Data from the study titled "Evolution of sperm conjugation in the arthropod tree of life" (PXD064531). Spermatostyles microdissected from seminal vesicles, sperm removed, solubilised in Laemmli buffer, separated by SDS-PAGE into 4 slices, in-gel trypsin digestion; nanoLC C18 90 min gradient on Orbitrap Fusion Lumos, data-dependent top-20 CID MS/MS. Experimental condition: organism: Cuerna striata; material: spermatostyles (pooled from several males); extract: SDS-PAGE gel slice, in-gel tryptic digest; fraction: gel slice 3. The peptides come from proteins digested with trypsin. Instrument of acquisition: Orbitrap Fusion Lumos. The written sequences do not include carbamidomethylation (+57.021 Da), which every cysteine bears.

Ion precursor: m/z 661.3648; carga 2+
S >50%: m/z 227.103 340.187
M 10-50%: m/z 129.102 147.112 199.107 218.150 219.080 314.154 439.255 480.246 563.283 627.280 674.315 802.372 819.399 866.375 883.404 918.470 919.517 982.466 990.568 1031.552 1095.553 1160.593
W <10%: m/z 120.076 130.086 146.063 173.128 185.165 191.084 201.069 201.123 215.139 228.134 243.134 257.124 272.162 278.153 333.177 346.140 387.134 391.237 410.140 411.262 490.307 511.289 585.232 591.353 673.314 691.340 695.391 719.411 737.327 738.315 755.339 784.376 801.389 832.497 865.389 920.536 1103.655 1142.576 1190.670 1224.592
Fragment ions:
mz,ion
147.112,y1
278.153,y2
391.237,y3
490.307,y4
591.353,y5
719.411,y6
832.497,y7
919.517,y8
990.568,y9
1103.655,y10
1190.670,y11
219.080,b2
129.102,y1-18
130.086,y1-17
201.069,b2-18
314.154,b3-18
191.084,a2
272.162,int SIA
Likeliest peptide: MSIASIQTVLMK
Conf.: confident, 99%
Molecular formula: C57H104N14O17S2; Monoisotopic mass: 1320.7145 Da; Mass error: +0.4 ppm; Share of listed intensity explained: 22%; Bonds covered: 11 of 11; Observed mass: 1320.715 Da; Order not shown by the fragments: none